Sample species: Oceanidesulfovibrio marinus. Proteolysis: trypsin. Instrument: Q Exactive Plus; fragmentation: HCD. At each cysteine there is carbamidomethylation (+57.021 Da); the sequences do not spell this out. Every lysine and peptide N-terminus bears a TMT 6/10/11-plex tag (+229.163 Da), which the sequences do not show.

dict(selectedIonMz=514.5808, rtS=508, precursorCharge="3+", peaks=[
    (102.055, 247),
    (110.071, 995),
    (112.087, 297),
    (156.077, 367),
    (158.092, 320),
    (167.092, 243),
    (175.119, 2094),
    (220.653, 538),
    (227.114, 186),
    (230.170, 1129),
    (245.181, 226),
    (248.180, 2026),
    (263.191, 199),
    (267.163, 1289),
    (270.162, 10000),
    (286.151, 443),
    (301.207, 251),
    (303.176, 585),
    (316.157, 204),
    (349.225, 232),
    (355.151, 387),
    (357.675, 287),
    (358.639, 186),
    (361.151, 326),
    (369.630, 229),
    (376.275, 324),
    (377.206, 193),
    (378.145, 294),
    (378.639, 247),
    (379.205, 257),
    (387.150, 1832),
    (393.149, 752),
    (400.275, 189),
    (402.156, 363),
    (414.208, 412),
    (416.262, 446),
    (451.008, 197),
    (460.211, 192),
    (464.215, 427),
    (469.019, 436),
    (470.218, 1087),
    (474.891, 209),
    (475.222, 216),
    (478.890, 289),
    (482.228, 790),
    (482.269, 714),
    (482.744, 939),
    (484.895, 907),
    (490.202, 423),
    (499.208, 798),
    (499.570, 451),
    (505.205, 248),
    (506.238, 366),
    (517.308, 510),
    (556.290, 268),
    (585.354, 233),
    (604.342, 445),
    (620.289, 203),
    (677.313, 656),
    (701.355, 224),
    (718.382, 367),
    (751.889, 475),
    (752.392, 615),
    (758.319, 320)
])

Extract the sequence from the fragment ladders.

The neutral mass of the precursor (m/z 514.5808, 3+) is 1540.721 Da.

y ladder as read from the C-terminus, with water plus a proton (19.018) as the base:
y1 175.119: +156.101 = R
y2 303.176: +128.057 = Q
y3 416.262: +113.086 = L/I
y4 517.308: +101.046 = T
y5 604.342: +87.034 = S
y6 718.382: +114.040 = N
Interval from the last y ion to the full peptide (MH+): 823.35 = a stretch of undetermined residues

b series read N-terminus first; origin at a proton (1.007):
b1 377.206: +376.199 = M(+15.99) with the terminal +229.16
b ion 620.289: +243.083 = a gap (could be D + Q, or E + N, or G + W, in either order)
b ion 677.313: +57.024 = G

From b 677.313, y 718.382 and the neutral mass: 147.04 = M(+15.99)

Sequence with mass gaps: M[Oxidation]{243.083}GM[Oxidation]NSTLQR. Mass does not tell L from I, so L stands for either.

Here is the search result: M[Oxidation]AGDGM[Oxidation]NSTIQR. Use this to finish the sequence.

The gap of 243.083 is AGD, calculated 243.086.
The peptide's calculated mass is 1540.718 Da.

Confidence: firm
Peak annotations: 112.087 (R-NH3 immonium); 158.092 (y1-NH3); 175.119 (y1); 230.170 (cleaved tag); 286.151 (y2-NH3); 303.176 (y2); 377.206 (b1); 416.262 (y3); 517.308 (y4); 556.290 (b4-CH4SO); 604.342 (y5); 620.289 (b4); 677.313 (b5); 701.355 (y6-NH3); 718.382 (y6)